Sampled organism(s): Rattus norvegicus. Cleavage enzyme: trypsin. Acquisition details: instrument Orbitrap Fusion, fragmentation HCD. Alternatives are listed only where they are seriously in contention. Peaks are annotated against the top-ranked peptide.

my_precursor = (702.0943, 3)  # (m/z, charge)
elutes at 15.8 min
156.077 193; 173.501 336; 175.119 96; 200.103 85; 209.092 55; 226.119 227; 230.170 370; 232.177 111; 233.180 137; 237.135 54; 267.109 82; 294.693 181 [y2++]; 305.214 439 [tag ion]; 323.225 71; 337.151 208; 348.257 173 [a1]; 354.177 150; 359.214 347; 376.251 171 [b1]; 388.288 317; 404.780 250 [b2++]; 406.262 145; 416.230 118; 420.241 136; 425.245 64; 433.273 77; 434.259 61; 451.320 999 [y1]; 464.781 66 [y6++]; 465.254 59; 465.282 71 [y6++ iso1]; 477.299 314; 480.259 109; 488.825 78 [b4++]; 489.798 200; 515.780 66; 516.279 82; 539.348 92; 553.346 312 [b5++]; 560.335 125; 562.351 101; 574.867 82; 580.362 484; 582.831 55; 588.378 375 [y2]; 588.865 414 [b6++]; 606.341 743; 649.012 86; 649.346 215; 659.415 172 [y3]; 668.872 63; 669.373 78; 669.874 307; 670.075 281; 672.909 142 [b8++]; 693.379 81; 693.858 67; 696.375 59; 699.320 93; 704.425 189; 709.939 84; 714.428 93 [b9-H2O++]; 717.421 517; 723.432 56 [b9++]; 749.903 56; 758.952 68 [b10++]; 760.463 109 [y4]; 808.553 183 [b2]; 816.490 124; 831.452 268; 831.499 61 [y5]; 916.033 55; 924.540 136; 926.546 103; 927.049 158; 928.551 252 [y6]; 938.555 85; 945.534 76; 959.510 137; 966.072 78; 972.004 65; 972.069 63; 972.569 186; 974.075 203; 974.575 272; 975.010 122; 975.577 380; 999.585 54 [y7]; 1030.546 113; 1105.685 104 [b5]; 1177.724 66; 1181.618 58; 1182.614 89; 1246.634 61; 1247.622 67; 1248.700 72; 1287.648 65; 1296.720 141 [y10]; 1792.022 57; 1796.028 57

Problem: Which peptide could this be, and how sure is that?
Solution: [TMTpro]-AK[TMTpro]PAEAPATAHK[TMTpro] (confidence 99%)

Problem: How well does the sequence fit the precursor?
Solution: By calculation the m/z is 702.0947, which means an error of -0.5 ppm.